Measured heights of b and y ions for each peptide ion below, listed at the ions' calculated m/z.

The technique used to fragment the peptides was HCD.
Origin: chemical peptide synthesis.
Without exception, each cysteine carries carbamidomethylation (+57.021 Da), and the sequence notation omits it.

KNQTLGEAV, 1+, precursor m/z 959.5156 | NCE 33
371.204|1000 (b3+); 771.400|951 (b7+); 585.336|946 (b5+); 842.437|886 (b8+); 472.251|627 (b4+); 243.145|474 (b2+)
642.357|390 (b6+); 488.271|144 (y5+); 717.378|111 (y7+); 189.123|98 (y2+); 589.319|90 (y6+)

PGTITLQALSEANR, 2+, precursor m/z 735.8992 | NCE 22
888.453|1000 (y8+); 1102.585|941 (y10+); 760.395|920 (y7+); 576.274|841 (y5+); 1001.537|624 (y9+); 689.358|586 (y6+)
369.213|449 (b4+); 583.345|422 (b6+); 895.525|377 (b9+); 782.441|339 (b8+); 711.404|338 (b7+); 470.261|298 (b5+)
489.242|273 (y4+); 256.129|239 (b3+); 360.199|189 (y3+); 1215.669|152 (y11+); 289.162|137 (y2+); 982.557|130 (b10+)
175.119|118 (y1+); 1111.599|85 (b11+); 1182.636|85 (b12+); 155.081|78 (b2+); 658.862|37 (y12++); 1373.738|35 (y13+)
1296.679|35 (b13+)

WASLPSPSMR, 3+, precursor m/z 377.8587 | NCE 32
393.191|1000 (y3+); 175.119|589 (y1+); 490.244|311 (y4+); 258.124|151 (b2+); 306.159|141 (y2+); 674.329|137 (y6+)
345.156|120 (b3+); 245.626|79 (y4++); 577.276|58 (y5+); 739.377|47 (b7+)

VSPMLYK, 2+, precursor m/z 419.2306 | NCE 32
147.113|1000 (y1+); 326.180|652 (y5++); 310.176|486 (y2+); 651.353|478 (y5+); 187.108|353 (b2+); 423.260|308 (y3+)
554.301|284 (y4+); 738.385|75 (y6+)

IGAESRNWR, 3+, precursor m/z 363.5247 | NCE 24
488.241|1000 (y8++); 459.731|101 (y7++); 359.691|60 (y5++); 175.119|22 (y1+); 171.113|17 (b2+); 424.212|15 (y6++)
475.241|8 (y3+); 361.198|5 (y2+); 316.175|2 (y4++)

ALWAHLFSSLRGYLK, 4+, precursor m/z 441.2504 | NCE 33
147.113|1000 (y1+); 440.919|840 (y11+++); 535.803|633 (y9++); 660.875|625 (y11++); 923.531|522 (y8+); 1070.599|480 (y9+)
592.345|392 (y10++); 185.128|350 (b2+); 696.393|289 (y12++); 1183.683|274 (y10+); 526.624|243 (y13+++); 836.499|148 (y7+)

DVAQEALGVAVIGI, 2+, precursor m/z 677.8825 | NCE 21
302.207|1000 (y3+); 1053.557|917 (b11+); 954.489|727 (b10+); 189.123|695 (y2+); 883.452|641 (b9+); 727.362|405 (b7+)
472.313|391 (y5+); 628.403|321 (y7+); 614.278|254 (b6+); 1166.642|228 (b12+); 784.384|185 (b8+); 215.103|172 (b2+)
543.241|154 (b5+); 401.276|152 (y4+); 741.487|150 (y8+); 414.198|124 (b4+); 286.140|109 (b3+); 132.102|104 (y1+)
812.524|86 (y9+); 1223.663|70 (b13+); 941.567|38 (y10+); 571.381|29 (y6+); 1069.625|25 (y11+)

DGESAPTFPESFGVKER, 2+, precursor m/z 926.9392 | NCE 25
697.359|1000 (y12++); 1048.542|646 (y9+); 1393.711|304 (y12+); 869.426|247 (y16++); 776.394|174 (y14++); 732.878|143 (y13++)
460.167|125 (b5+); 805.336|93 (b8+); 302.098|80 (b3+); 1195.611|79 (y10+); 389.130|66 (b4+); 175.119|63 (y1+)
432.257|58 (y3+); 822.447|57 (y7+); 598.309|54 (y10++); 588.346|50 (y5+); 735.415|42 (y6+); 1296.658|39 (y11+)
658.268|32 (b7+); 304.162|26 (y2+); 951.489|26 (y8+); 524.775|20 (y9++); 648.833|19 (y11++)

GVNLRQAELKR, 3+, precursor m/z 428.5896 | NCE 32
564.336|1000 (y9++); 507.314|132 (y8++); 175.119|112 (y1+); 416.298|69 (y3+); 450.772|68 (y7++); 157.097|68 (b2+)
555.325|38 (b10++); 545.341|37 (y4+); 616.378|35 (y5+); 744.436|32 (y6+); 303.214|28 (y2+); 208.653|22 (y3++)
271.140|17 (b3+); 868.464|11 (b8+); 613.870|9 (y10++); 540.325|8 (b5+); 739.421|7 (b7+); 668.384|6 (b6+)

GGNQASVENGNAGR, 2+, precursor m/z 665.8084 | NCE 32
903.428|1000 (y9+); 974.465|561 (y10+); 717.327|545 (y7+); 816.396|309 (y8+); 588.285|288 (y6+); 474.242|140 (y5+)
229.093|124 (b3+); 357.152|95 (b4+); 428.189|90 (b5+); 232.140|65 (y2+); 303.178|60 (y3+); 1102.524|55 (y11+)
115.050|39 (b2+); 175.119|32 (y1+); 417.220|26 (y4+); 614.289|23 (b7+); 515.221|18 (b6+)

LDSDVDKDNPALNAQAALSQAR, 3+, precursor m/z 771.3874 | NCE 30
716.405|1000 (y7+); 844.464|704 (y8+); 645.368|674 (y6+); 1029.544|581 (y10+); 461.247|502 (y4+); 915.501|466 (y9+)
574.331|450 (y5+); 229.118|422 (b2+); 1042.522|387 (y20++); 734.849|368 (b14++); 175.119|331 (y1+); 1170.527|308 (b11+)
941.492|230 (y18++); 699.331|211 (b13++); 642.309|201 (b12++); 585.767|191 (b11++); 550.249|141 (b10++); 422.735|109 (y8++)